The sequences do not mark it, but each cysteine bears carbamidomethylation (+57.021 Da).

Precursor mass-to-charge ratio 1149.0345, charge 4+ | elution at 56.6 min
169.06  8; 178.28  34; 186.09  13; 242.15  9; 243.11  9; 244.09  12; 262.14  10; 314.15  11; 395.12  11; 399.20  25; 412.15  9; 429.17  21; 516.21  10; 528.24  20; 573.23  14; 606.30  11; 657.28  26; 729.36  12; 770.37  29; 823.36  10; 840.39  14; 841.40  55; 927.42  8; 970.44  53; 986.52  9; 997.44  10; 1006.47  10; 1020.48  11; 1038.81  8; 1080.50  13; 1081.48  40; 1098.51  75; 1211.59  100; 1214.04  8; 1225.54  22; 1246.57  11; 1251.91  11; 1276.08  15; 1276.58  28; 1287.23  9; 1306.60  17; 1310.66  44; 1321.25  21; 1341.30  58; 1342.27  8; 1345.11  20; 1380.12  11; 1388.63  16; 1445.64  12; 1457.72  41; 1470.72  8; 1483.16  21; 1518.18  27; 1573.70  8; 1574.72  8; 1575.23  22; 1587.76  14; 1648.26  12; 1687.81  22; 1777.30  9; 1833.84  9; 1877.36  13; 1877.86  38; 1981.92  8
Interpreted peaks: y2+ (262.14) | y3+ (399.20) | y4+ (528.24) | y5+ (657.28) | y6+ (770.37) | y7+ (841.40) | y8+ (970.44) | y9+ (1098.51) | y10+ (1211.59) | y10++ (606.30) | y11+ (1310.66) | y12+ (1457.72) | y12++ (729.36) | y14+ (1687.81) | y16+ (1981.92) | y21++ (1276.08) | y25++ (1518.18) | y26++ (1574.72) | y27++ (1648.26) | y29++ (1777.30) | y30++ (1833.84) | y31++ (1877.36) | y31+++ (1251.91) | b2+ (186.09) | b3+ (314.15) | b4+ (429.17) | b5+ (516.21) | b6+ (573.23) | b9+ (840.39) | b10+ (927.42) | b14+ (1445.64) | b24++ (1306.60) | y9-H2O+ (1080.50) | y9-NH3+ (1081.48) | b2-NH3+ (169.06) | b4-NH3+ (412.15) | b9-NH3+ (823.36) | int IQ (242.15) | int NQ (243.11) | int QD (244.09) | y21++ iso1 (1276.58) | y26++ iso1 (1575.23) | y31++ iso1 (1877.86)
Proposed peptides:
1. ANQDSGPGLSLEEFIAFEHPEEVDYMTEFVIQEALEEHDK [90%]
Chemical formula: C203H298N48O72S
Intensity explained: 74%
Bond coverage: 25 of 39
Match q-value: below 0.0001
Neutral mass: 4592.109 Da
Order not shown by the fragments: A1-N2, P7-L9, A16-H19, P20-D24, Y25-M26, T27-E28, D39-K40

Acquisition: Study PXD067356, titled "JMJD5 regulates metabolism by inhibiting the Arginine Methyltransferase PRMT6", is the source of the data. The study's record names Homo sapiens and Mus musculus. Experimental condition: genotype: JMJD5 catalytically dead mutant. The protease used was trypsin. The instrument was Orbitrap Fusion Lumos, and the fragmentation method was HCD.